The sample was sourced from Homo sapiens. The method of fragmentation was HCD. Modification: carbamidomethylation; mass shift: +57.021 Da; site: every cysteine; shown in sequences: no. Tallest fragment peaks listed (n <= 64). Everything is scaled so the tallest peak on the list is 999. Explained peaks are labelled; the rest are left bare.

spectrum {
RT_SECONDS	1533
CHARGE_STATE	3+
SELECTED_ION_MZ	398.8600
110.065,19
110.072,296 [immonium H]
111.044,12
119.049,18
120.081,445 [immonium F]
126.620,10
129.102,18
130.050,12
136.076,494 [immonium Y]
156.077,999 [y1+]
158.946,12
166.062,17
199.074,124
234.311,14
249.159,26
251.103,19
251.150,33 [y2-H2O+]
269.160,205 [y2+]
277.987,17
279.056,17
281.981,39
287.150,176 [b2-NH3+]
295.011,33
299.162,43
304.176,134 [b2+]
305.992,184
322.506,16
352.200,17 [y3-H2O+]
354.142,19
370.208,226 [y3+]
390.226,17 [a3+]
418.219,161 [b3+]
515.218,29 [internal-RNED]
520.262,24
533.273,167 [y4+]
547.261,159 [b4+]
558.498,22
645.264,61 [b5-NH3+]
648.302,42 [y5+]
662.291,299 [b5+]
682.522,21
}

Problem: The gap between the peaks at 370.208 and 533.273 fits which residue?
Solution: The step is 163.065; tyrosine (Y) has residue mass 163.063 and matches it.

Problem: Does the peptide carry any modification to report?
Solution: Modifications to report: none.

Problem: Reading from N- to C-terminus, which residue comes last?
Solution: H, histidine.

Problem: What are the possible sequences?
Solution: FRNEDYTIH - 90%

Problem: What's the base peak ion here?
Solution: The ion at m/z 156.077 is y1+, corresponding to the last residue (H), charge 1+.

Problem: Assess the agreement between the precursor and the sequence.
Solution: Using the theoretical m/z of 398.8561, one obtains an error of +9.7 ppm.

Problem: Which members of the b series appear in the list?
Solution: b2, b3, b4 and b5.